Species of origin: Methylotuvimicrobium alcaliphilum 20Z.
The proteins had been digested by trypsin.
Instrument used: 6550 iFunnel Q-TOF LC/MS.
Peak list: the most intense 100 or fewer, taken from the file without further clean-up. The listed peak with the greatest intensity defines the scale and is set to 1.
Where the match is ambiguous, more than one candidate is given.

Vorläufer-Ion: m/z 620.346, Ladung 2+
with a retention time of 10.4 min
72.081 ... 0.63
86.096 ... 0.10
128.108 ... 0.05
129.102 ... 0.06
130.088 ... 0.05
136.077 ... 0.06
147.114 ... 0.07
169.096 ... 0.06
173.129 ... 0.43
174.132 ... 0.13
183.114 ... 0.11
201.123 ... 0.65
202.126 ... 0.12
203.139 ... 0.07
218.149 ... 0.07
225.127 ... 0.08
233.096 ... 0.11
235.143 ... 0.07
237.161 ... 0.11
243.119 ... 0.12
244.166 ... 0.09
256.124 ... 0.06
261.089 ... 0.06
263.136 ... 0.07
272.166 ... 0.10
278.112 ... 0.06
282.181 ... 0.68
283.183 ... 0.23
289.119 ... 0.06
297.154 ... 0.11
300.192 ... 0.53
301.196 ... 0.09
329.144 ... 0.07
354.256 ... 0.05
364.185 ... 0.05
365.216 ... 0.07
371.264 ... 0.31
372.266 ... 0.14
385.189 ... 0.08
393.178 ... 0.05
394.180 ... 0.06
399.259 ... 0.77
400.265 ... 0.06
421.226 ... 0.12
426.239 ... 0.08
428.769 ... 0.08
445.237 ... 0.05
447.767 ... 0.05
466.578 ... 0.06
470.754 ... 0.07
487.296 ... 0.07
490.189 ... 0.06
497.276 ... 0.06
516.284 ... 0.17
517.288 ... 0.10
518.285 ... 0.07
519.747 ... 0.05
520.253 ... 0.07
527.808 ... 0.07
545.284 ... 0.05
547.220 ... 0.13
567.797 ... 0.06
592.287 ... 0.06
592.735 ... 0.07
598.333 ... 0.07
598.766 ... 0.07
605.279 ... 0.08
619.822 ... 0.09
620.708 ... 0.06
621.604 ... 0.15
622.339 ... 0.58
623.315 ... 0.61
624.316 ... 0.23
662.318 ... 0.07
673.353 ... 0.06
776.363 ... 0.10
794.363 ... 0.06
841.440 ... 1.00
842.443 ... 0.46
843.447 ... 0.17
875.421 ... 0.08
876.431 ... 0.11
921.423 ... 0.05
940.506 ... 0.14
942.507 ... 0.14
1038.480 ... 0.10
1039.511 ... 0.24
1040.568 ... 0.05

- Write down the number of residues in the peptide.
  Residues: 12.

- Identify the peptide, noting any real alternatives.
    VTVVPAQTPAEK: 0.99

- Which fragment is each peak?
  V immonium = 72.081 | y(1)-H2O = 129.102 | y(1)-NH3 = 130.088 | y(1) = 147.114 | PA internal = 169.096 | a(2) = 173.129 | a(2)+i = 174.132 | b(2)-H2O = 183.114 | b(2) = 201.123 | b(2)+i = 202.126 | b(3)-H2O = 282.181 | b(3)-H2O+i = 283.183 | PAQ internal = 297.154 | b(3) = 300.192 | b(3)+i = 301.196 | y(7)-NH3(2+) = 364.185 | a(4) = 371.264 | a(4)+i = 372.266 | b(4) = 399.259 | b(4)+i = 400.265 | y(8)(2+) = 421.226 | y(4)-H2O = 426.239 | y(9)(2+) = 470.754 | y(5) = 545.284 | y(6) = 673.353 | y(8) = 841.440 | y(8)+i = 842.443 | y(8)+2i = 843.447 | y(9) = 940.506